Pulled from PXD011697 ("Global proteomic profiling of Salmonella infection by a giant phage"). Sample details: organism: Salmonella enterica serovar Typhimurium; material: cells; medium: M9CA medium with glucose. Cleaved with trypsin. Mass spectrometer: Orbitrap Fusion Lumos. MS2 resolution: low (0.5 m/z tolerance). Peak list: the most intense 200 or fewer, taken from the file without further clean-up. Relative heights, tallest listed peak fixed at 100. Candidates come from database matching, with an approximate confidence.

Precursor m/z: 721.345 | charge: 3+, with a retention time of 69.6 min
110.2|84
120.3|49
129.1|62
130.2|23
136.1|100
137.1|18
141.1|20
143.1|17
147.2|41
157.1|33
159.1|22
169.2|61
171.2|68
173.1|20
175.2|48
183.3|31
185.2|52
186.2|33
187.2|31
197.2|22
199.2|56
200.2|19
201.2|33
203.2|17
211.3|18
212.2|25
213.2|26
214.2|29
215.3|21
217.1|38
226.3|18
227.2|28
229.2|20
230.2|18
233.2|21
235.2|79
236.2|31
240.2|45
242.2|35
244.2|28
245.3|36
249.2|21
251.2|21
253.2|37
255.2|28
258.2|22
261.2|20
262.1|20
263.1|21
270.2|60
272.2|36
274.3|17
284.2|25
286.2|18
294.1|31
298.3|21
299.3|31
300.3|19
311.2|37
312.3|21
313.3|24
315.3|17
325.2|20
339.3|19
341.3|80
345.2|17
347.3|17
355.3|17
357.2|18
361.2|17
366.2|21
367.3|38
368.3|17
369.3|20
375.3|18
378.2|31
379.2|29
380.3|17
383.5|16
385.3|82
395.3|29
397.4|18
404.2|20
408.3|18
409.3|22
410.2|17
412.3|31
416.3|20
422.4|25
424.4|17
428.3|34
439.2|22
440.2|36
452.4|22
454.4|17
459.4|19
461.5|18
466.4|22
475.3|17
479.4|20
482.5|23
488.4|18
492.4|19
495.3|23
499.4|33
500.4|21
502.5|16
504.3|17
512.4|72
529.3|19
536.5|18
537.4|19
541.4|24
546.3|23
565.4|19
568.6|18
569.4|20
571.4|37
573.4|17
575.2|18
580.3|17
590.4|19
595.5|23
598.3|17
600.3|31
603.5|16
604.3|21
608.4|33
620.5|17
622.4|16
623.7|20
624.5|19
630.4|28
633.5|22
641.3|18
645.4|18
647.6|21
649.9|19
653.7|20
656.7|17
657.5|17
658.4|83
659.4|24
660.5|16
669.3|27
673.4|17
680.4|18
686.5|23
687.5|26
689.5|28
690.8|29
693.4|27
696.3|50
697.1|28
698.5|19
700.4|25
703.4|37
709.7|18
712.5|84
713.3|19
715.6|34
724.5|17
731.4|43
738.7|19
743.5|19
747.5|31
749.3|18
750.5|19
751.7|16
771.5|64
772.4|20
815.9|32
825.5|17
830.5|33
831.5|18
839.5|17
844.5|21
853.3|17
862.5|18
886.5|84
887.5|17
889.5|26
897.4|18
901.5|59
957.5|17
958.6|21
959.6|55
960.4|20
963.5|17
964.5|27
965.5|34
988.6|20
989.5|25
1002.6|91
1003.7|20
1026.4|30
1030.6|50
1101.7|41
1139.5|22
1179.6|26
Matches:
- ANW(+31.99)QHIDELHDISADLPR, probability 0.85
Mods: dioxidation on W3 | Chemical formula: C93H140N28O32 | Theoretical neutral mass: 2161.0188 Da | Observed mass: 2161.013 Da
Interpreted peaks:
- 175.2: y1
- 272.2: y2
- 385.3: y3
- 571.4: y5
- 658.4: y6
- 771.5: y7
- 886.5: y8
- 512.4: y9^2
- 633.5: y11^2
- 747.5: y13^2
- 815.9: y14^2
- 404.2: b3
- 669.3: b5
- 897.4: b7
- 1026.4: b8
- 1139.5: b9
- 696.3: b11^2
- 889.5: b15^2
- 157.1: y1-H2O
- 255.2: y2-NH3
- 367.3: y3-H2O
- 641.3: y6-NH3 or a5
- 715.6: p-H2O^3
- 110.2: immonium H
- 659.4: y6 iso1
- 772.4: y7 iso1
- 887.5: y8 iso1